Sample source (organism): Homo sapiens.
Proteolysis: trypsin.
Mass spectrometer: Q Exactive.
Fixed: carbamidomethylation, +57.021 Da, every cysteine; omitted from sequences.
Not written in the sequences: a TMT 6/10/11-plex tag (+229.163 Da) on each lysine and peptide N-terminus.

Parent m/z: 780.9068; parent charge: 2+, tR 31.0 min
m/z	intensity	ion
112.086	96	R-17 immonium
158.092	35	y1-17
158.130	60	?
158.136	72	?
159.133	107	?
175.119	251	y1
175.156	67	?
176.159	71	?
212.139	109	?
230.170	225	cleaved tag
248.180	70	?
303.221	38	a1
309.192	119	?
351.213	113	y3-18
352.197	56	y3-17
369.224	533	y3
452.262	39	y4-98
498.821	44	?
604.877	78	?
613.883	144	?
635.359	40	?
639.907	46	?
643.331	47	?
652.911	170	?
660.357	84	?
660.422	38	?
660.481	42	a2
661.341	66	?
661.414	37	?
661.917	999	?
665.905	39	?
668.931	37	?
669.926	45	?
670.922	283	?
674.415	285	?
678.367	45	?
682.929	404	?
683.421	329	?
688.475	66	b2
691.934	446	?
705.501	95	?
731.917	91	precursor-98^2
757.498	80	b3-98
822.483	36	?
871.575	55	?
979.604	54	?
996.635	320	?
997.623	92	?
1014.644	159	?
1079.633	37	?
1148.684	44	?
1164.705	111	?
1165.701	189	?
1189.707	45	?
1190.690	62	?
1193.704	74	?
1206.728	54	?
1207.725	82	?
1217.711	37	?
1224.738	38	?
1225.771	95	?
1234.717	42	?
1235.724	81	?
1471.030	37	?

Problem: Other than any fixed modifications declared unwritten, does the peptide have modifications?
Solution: The answer is yes: phosphorylation on S3 and phosphorylation on T5.

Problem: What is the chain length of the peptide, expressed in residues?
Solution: 8 amino acid residues.

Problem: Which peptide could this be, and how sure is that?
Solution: TKS[+79.9663]RT[+79.9663]PPR
Estimated probability: 0.90
Runners-up: T[+79.9663]KSRT[+79.9663]PPR (prob. 0.05)